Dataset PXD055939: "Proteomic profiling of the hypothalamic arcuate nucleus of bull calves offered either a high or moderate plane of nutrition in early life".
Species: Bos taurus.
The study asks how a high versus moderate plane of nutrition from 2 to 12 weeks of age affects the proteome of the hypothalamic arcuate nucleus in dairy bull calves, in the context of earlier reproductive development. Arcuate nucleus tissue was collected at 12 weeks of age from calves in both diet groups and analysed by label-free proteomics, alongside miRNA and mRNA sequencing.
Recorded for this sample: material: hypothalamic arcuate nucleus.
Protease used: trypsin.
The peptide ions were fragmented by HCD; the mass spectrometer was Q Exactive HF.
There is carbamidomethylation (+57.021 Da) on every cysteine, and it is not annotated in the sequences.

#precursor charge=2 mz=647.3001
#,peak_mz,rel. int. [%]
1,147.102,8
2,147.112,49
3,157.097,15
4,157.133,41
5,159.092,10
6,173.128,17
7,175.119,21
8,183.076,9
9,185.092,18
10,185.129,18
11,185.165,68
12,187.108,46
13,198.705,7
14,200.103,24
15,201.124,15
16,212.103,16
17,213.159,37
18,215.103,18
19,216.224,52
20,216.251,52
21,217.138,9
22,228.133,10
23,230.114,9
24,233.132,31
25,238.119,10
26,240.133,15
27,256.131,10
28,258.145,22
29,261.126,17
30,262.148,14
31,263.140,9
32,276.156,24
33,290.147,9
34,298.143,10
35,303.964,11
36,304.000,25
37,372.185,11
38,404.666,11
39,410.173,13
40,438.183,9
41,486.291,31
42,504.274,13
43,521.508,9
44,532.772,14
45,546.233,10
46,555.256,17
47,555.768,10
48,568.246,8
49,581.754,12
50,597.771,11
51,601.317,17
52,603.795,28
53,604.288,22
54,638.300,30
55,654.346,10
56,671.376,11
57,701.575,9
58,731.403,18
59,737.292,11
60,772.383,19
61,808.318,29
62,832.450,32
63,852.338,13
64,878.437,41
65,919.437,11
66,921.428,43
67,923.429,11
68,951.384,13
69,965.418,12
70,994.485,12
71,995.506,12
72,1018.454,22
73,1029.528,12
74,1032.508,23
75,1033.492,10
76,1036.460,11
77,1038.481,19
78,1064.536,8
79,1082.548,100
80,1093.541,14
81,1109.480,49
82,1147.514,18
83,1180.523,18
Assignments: y1 = 147.112; y2 = 276.156; y4 = 486.291; y6 = 671.376; y9 = 1038.481; y10(2+) = 555.256; y11(2+) = 603.795; b2 = 185.092; b3 = 256.131; b7 = 737.292; b8 = 808.318; b8(2+) = 404.666; b10 = 1018.454; b11 = 1147.514; y2-H2O = 258.145; y6-NH3 = 654.346; b3-H2O = 238.119; a2 = 157.097; a3 = 228.133; p-H2O(2+) = 638.300
Candidates:
1. SPADDHNAPIEK | very likely
Modified residues: none
Mass error: -10.9 ppm
Cleavages seen: 8 of 11
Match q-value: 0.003
Measured neutral mass: 1292.586 Da